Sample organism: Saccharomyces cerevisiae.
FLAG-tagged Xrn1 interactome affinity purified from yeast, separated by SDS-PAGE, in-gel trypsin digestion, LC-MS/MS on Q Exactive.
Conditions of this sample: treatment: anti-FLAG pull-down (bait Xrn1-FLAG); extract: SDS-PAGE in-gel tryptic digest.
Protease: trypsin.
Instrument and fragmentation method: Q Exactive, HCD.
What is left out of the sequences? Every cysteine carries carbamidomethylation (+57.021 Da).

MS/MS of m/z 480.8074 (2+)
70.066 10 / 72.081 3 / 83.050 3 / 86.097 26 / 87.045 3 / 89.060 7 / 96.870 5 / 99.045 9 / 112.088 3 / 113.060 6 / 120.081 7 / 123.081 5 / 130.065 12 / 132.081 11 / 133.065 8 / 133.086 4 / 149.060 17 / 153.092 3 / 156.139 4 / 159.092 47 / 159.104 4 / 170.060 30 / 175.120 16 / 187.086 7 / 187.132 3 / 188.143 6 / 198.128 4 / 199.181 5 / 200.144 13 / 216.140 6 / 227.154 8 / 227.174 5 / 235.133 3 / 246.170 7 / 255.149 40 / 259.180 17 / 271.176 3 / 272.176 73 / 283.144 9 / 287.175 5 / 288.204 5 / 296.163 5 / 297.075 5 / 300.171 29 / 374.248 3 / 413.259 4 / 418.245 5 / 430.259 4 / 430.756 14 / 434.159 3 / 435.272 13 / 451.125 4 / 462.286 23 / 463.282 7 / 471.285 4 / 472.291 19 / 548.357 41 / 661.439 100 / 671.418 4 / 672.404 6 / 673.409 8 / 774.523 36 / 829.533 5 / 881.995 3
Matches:
1) WLILFLR (0.99)
Matched intensity: 55%
Bond coverage: 6 of 6
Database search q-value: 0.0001
Protein: Nucleolar pre-ribosomal-associated protein 1 (URB1, P34241)
Taxon: Saccharomyces cerevisiae
Residues whose order the peaks leave open: none
Annotated peaks: 86.097 immonium L/I, 112.088 immonium R-17, 120.081 immonium F, 159.092 immonium W, 175.120 y1, 199.181 internal LI-28, 227.174 internal LI, 271.176 y2-17, 272.176 a2, 288.204 y2, 300.171 b2, 413.259 b3, 418.245 y3-17, 435.272 y3, 472.291 prec-17(2+), 548.357 y4, 661.439 y5, 673.409 b5, 774.523 y6